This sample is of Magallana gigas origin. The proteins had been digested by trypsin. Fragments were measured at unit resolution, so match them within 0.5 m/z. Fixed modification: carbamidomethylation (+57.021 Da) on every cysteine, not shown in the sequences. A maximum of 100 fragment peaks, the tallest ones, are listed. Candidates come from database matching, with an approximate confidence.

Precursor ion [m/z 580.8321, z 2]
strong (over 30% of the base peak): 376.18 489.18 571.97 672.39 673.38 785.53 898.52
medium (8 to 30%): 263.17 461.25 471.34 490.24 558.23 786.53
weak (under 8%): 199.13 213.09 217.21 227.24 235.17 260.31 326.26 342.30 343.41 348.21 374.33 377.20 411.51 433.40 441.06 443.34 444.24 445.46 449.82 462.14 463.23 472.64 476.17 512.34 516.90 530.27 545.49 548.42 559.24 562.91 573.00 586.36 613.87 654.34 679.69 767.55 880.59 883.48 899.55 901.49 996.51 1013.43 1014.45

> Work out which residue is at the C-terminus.
K, lysine.

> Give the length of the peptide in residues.
Residue count: 10.

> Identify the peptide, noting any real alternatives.
FDLLSPDILK
Est. probability: 0.99
Could also be: none in contention

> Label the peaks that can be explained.
260.31 y_2
672.39 y_6
785.53 y_7
898.52 y_8
449.82 y_8 2+
263.17 b_2
376.18 b_3
489.18 b_4
901.49 b_8
767.55 y_7-H2O
558.23 b_5-H2O
235.17 a_2
461.25 a_4
471.34 b_4-H2O or y_4-NH3
571.97 prec-H2O 2+
377.20 b_3 isotope
490.24 b_4 isotope
559.24 b_5-H2O isotope
786.53 y_7 isotope
899.55 y_8 isotope